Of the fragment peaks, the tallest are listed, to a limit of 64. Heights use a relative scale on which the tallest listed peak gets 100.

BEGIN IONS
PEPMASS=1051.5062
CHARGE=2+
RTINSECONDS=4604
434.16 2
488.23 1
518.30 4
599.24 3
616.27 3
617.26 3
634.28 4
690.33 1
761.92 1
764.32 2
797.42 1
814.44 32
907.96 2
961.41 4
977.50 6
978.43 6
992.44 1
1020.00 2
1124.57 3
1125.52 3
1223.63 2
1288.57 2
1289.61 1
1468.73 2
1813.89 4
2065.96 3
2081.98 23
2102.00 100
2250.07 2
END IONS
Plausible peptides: {"QSAM[+15.9949]SIMNVFYPAGASGLNK": "90%"}
PTMs: oxidation on M4
Calculated monoisotopic mass: 2100.9972 Da
Error: +0.3 ppm
Bond coverage: 7 of 19
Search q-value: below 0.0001
Residues the ladder does not order: Q1-M4, S5-I6, M7-N8, P12-A15, S16-K20
What each peak is: parent (2102.00) | y9 (814.44) | y10 (977.50) | b9 (978.43) | y5 (518.30) | b9-NH3 (961.41) | b6 (634.28) | b6-NH3 (617.26) | b6-H2O (616.27) | b10 (1125.52) | y11 (1124.57) | y14 (1468.73) | y12 (1223.63) | b4 (434.16) | b11 (1288.57) | y9-NH3 (797.42)

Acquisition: Proteins were cut into peptides with trypsin. The instrument in this experiment was timsTOF Pro.